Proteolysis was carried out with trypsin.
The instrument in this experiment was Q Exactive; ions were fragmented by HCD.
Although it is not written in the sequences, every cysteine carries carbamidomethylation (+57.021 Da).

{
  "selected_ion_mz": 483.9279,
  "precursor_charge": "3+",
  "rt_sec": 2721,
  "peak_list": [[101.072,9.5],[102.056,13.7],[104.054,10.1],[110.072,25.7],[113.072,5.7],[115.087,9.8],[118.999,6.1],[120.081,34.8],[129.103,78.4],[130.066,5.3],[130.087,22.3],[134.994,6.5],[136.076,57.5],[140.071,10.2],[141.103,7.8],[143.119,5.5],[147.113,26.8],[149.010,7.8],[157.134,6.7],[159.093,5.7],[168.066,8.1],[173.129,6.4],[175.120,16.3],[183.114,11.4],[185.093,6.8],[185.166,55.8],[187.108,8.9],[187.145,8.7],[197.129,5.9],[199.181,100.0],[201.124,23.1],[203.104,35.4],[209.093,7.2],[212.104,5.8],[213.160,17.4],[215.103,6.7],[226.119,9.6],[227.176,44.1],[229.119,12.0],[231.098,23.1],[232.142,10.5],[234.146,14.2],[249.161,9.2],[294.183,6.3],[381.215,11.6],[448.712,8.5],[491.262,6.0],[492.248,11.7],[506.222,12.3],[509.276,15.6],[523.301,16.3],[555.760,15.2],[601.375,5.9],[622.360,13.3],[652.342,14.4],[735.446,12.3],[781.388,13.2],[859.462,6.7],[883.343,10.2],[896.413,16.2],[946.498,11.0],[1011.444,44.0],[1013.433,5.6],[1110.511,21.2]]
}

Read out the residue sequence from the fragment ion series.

The neutral mass calculated from the precursor m/z 483.9279 and charge 3+ is 1448.762 Da.

The y-ion series, read from the C-terminus, with a start of 19.018 (water plus a proton):
y1 147.113: +128.095 = K
y? 523.301: +376.188 = a stretch of undetermined residues
y? 652.342: +129.041 = E
y? 781.388: +129.046 = E
y? 896.413: +115.025 = D
y? 1011.444: +115.031 = D
y? 1110.511: +99.067 = V
From the last y ion to the intact peptide (MH+): 339.26 = a stretch of undetermined residues

From these steps alone: <339.26>VDDEE<376.188>K.

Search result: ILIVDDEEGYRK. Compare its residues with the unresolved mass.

Gap 339.26 -> ILI (339.252)
Gap 376.188 -> GYR (376.186)
Calculated mass 1448.751 Da; observed 1448.762 Da.

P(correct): 99%
Fragment matches:
102.056  imm. E
129.103  y(1)-18
130.087  y(1)-17
136.076  imm. Y
147.113  y(1)
199.181  a(2)
227.176  b(2)
448.712  y(7)^2
506.222  y(8)^2
523.301  y(4)
555.760  y(9)^2
652.342  y(5)
781.388  y(6)
896.413  y(7)
1011.444  y(8)
1110.511  y(9)